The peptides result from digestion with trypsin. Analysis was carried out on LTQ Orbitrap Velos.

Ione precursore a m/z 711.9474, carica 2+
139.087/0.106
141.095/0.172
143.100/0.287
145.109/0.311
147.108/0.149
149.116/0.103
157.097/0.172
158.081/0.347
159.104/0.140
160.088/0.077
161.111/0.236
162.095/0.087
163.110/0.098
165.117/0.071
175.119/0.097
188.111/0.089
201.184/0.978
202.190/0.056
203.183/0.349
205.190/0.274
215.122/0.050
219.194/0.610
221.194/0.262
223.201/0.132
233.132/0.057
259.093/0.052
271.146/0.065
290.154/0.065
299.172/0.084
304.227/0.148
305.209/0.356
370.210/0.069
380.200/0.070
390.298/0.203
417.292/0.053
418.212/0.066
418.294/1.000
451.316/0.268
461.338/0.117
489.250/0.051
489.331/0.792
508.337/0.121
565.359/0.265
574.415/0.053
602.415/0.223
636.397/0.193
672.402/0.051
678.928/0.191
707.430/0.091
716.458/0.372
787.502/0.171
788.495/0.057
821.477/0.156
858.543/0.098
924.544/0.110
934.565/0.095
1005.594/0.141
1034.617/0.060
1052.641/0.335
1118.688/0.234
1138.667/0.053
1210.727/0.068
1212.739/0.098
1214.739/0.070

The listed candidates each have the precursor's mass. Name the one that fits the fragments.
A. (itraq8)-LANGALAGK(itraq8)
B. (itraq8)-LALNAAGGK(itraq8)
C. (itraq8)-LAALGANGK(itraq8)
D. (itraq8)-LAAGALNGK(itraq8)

B
Matched b and y ions: 6 for A, 13 for B, 6 for C and 6 for D.

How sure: 99%
Annotation:
  299.172 ALN internal
  305.209 cleaved tag
  370.210 ALNA internal
  390.298 a1
  418.294 b1
  451.316 y1
  461.338 a2
  489.331 b2
  508.337 y2
  565.359 y3
  574.415 a3
  602.415 b3
  636.397 y4
  707.430 y5
  716.458 b4
  787.502 b5
  821.477 y6
  934.565 y7
  1005.594 y8